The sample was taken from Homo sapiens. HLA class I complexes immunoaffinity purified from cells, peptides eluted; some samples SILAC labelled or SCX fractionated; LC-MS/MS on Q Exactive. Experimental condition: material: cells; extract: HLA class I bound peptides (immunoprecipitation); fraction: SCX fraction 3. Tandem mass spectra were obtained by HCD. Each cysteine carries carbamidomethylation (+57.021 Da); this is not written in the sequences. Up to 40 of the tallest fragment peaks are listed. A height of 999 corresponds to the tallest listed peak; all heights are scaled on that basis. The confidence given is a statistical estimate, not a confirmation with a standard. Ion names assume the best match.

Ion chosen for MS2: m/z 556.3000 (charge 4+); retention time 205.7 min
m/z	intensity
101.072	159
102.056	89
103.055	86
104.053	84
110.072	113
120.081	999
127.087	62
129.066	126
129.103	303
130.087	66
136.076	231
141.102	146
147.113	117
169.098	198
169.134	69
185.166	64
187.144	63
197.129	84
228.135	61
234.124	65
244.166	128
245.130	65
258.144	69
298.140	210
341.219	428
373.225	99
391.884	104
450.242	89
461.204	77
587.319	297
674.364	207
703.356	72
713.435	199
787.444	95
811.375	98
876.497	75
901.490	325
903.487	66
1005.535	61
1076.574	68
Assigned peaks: 120.081 Imm-F; 341.219 y3; 901.490 b8; 129.103 y1-H2O; 587.319 y10²⁺; 136.076 Imm-Y; 298.140 int. PAE; 674.364 b6; 713.435 y6; 169.098 int. PA; 101.072 a2; 141.102 int. PA-CO; 244.166 y2; 129.066 b2; 147.113 y1; 391.884 y10³⁺; 373.225 int. PFK; 787.444 b7; 102.056 Imm-E; 461.204 int. PAEY; 876.497 y7; 1076.574 y9; 130.087 y1-NH3; 245.130 int. FP; 228.135 int. IN; 1005.535 y8
Peptide matches: {"GAFRIEINFPAEYPFKPPK as its M+1 isotope": "very likely"}
Monoisotopic mass: 2220.1732 Da | Protein: Ubiquitin-conjugating enzyme E2 L3 (UBE2L3, P68036) | Residues: 49-67